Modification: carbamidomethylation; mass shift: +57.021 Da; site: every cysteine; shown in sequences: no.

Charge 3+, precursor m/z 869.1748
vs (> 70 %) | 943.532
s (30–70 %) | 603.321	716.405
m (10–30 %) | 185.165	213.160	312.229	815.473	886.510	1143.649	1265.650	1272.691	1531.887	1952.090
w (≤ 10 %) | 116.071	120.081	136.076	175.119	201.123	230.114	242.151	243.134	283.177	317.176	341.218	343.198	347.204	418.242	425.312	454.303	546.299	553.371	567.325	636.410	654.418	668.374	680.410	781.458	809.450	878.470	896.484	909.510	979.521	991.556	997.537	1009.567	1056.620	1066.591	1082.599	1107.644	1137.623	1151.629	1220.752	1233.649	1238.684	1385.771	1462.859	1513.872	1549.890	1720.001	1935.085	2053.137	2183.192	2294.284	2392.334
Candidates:
1. VLVLQTPGKGNLLESIGAVLGQATAR (confident, 99%)
Modifications: none
Chemical formula: C115H201N33O35
Bond coverage: 19 of 25
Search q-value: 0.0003
Order taken from the database: V1-L2, P7-N11, T24-A25
Identified fragments: 175.119 = y1; 185.165 = a2; 201.123 = int SI; 213.160 = b2; 230.114 = int QT; 242.151 = int LQ; 243.134 = int LE; 283.177 = int PGK; 312.229 = b3; 341.218 = int VLQ; 343.198 = int LQT; 347.204 = y3; 418.242 = y4; 425.312 = b4; 454.303 = int LVLQ; 546.299 = y5; 553.371 = b5; 567.325 = int PGKGNL; 603.321 = y6; 636.410 = b6-18; 654.418 = b6; 716.405 = y7; 815.473 = y8; 886.510 = y9; 943.532 = y10; 1056.620 = y11; 1082.599 = y22-17^2; 1107.644 = b11; 1143.649 = y12; 1272.691 = y13; 1385.771 = y14; 1462.859 = b14; 1531.887 = b15-18; 1549.890 = b15; 1720.001 = b17; 1952.090 = y20; 2053.137 = y21; 2294.284 = y23

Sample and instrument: Sonication lysis, ultracentrifugation into soluble and membrane fractions, RapiGest, reduction/alkylation, Trypsin/LysC digestion, C18 stage tip; nanoLC C18 150 min gradient on Orbitrap Exploris 480, DDA top10 HCD. The protein sample was treated with trypsin for digestion. Instrument of acquisition: Orbitrap Exploris 480.